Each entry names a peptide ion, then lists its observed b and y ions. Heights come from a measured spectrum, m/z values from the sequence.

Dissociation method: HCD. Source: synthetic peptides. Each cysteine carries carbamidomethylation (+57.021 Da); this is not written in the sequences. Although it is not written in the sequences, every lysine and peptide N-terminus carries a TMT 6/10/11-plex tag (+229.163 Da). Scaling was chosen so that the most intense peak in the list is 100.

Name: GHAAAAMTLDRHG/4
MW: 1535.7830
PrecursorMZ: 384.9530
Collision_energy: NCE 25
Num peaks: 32
185.103 6 y3++
212.629 38 b2++
213.098 5 y2
242.617 2 y4++
248.147 33 b3++
283.666 33 b4++
287.192 5 b1
299.159 10 y5++
319.185 74 b5++
349.683 12 y6++
354.703 100 b6++
369.199 13 y3
415.203 10 y7++
420.223 10 b7++
424.251 51 b2
442.238 4 b11+++
450.721 11 y8++
470.747 7 b8++
484.226 52 y4
486.240 22 y9++
495.288 5 b3
521.759 15 y10++
557.277 4 y11++
566.325 4 b4
597.310 31 y5
637.362 4 b5
662.853 2 b11++
698.358 30 y6
708.399 7 b6
829.398 9 y7
900.436 3 y8
971.473 1 y9

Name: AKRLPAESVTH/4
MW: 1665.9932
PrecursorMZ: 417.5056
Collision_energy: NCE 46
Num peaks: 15
129.066 1 y2++
156.077 100 y1
257.124 9 y2
272.194 5 b3+++
301.207 5 b1
329.736 8 b2++
342.239 2 b5+++
365.918 3 b6+++
407.787 4 b3++
408.932 11 b7+++
505.275 1 y9++
512.855 1 b5++
548.374 3 b6++
612.895 8 b7++
656.411 1 b8++

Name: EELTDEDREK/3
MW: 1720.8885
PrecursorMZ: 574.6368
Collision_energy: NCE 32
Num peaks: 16
331.213 55 y3++
359.213 8 b1
376.276 16 y1
388.727 63 y4++
453.248 100 y5++
488.255 16 b2
505.318 16 y2
601.339 11 b3
609.296 5 b8++
617.827 13 y8++
673.817 5 b9++
682.349 11 y9++
702.387 5 b4
817.414 63 b5
946.457 21 b6
1061.484 21 b7

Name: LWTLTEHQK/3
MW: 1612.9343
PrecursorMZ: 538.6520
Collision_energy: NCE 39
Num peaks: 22
321.200 51 y3++
343.254 23 b1
376.276 68 y1
385.722 4 y4++
436.245 5 y5++
492.787 3 y6++
504.334 100 y2
529.334 26 b2
543.311 2 y7++
555.811 7 b7++
619.840 4 b8++
630.381 57 b3
636.351 3 y8++
641.393 31 y3
743.465 28 b4
770.436 10 y4
844.513 23 b5
871.484 10 y5
973.556 26 b6
984.568 2 y6
1085.615 1 y7
1110.615 1 b7

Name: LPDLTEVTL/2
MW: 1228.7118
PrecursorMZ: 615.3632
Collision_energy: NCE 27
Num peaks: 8
132.102 4 y1
233.150 70 y2
332.218 9 y3
555.334 8 b3
668.418 23 b4
769.466 19 b5
898.508 100 b6
997.577 61 b7

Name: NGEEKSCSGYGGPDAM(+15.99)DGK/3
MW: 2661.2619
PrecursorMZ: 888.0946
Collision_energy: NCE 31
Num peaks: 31
344.213 10 b1
376.276 7 y1
433.297 96 y2
489.742 8 y7++
508.792 8 b5++
530.277 8 b3
546.763 4 y9++
548.324 13 y3
552.308 5 b6++
632.324 7 b7++
659.320 6 b4
675.840 12 b8++
695.360 13 y4
704.351 15 b9++
766.397 36 y5
785.882 40 b10++
814.393 24 b11++
842.904 40 b12++
881.424 6 y6
948.944 100 b14++
978.476 7 y7
984.462 19 b15++
1002.482 7 y15++
1035.498 16 y8
1067.003 7 y16++
1092.519 16 y9
1115.493 42 b17++
1160.035 8 y18++
1312.604 6 y11
1570.757 6 b10
1627.779 5 b11